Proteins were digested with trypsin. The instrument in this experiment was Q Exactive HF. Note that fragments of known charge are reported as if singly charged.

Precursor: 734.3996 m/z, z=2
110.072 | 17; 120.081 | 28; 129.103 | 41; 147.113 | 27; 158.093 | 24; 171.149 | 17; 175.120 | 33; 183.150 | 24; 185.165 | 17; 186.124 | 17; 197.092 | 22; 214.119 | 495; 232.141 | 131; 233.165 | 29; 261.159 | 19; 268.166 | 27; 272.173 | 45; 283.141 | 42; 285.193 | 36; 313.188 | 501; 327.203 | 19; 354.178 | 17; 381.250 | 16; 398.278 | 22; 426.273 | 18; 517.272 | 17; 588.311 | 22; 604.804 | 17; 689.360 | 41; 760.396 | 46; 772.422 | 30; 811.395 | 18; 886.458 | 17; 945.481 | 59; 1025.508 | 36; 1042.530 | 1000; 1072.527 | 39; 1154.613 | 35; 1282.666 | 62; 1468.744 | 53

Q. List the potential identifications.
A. {"VNVIPGQATAAVDGR": "very strong"}

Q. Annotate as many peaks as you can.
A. [(158.093, "y1-NH3"), (175.120, "y1"), (186.124, "a2"), (197.092, "b2-NH3"), (214.119, "b2"), (232.141, "y2"), (268.166, "int. IPG"), (283.141, "int. PGQ"), (285.193, "a3"), (313.188, "b3"), (327.203, "int. NVI"), (354.178, "int. PGQA"), (398.278, "a4"), (426.273, "b4"), (517.272, "y5"), (588.311, "y6"), (689.360, "y7"), (760.396, "y8"), (945.481, "y10"), (1025.508, "y11-NH3"), (1042.530, "y11")]

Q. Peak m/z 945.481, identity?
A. At m/z 945.481: y10, corresponding to the last 10 residues (GQATAAVDGR), charge 1+.

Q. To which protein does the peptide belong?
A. Succinyl-diaminopimelate desuccinylase (dapE4, A0ABY3ZEZ4), residues 305 to 319.